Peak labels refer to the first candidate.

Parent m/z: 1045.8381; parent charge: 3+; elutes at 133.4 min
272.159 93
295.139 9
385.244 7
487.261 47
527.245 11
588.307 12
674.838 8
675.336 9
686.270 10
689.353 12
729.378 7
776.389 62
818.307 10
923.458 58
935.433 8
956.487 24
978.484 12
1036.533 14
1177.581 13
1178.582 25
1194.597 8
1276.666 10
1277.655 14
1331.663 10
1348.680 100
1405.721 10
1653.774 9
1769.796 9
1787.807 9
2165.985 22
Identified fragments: 487.261 y5; 588.307 y6; 689.353 y7; 776.389 y8; 923.458 y9; 1036.533 y10; 1194.597 y12; 1348.680 y14; 674.838 y14^2+; 1653.774 y17; 2165.985 y21; 272.159 b3; 385.244 b4; 729.378 b8; 1787.807 b17; 1177.581 y12-NH3; 1331.663 y14-NH3; 1769.796 b17-H2O; 675.336 y14^2+ M+1
Matches: {"TVAISDAAQLPHDYCTTPGGTLFSTTPGGTR": 0.90}
Mods: none | Chemical formula: C135H211N37O47S | Theoretical neutral mass: 3134.4979 Da | Precursor error: -1.7 ppm | Intensity explained: 78% | Source protein: Eukaryotic translation initiation factor 4E-binding protein 2 (EIF4EBP2, F7FDD1) | Species: Macaca mulatta | Precursor neutral mass: 3134.492 Da

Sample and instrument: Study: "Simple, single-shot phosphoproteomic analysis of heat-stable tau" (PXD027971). The study covers Macaca mulatta and Rattus norvegicus. Digestion of the proteins employed trypsin. Tandem mass spectra were obtained on Q Exactive.